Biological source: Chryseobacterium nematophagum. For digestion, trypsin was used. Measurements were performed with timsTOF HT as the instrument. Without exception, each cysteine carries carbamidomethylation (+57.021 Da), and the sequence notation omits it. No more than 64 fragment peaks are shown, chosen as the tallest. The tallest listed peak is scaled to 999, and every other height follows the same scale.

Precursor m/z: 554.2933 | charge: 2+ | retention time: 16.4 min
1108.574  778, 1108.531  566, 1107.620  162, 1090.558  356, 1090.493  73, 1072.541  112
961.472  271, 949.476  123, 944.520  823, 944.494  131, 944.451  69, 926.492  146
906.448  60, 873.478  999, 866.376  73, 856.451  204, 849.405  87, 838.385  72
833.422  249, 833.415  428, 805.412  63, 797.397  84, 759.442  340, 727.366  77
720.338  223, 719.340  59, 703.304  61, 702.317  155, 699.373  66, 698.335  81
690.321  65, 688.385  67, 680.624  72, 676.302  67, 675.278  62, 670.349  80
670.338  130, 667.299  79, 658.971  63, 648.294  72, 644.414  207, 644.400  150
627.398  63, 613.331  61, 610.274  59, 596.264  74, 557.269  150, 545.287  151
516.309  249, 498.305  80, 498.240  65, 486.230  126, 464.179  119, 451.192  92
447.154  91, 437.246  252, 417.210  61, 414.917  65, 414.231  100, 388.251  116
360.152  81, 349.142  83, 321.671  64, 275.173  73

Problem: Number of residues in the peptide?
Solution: Residue count: 9.

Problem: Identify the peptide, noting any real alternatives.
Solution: YANDKQIQK
Reliability: 99%

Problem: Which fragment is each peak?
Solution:
  275.173 y2
  388.251 y3
  417.210 b7++
  437.246 y7++
  447.154 b4-NH3
  464.179 b4
  486.230 internal-NDKQ
  498.305 y4-H2O
  516.309 y4
  545.287 precursor-H2O++
  644.414 y5
  702.317 b6-H2O
  703.304 b6-NH3
  720.338 b6
  759.442 y6
  833.415 b7
  856.451 y7-NH3
  873.478 y7
  926.492 y8-H2O
  944.451 b8-NH3
  944.520 y8
  961.472 b8

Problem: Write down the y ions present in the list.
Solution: y2, y3, y4, y5, y6, y7 and y8.

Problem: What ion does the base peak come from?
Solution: The ion y7 accounts for m/z 873.478: the last 7 residues (NDKQIQK), charge 1+.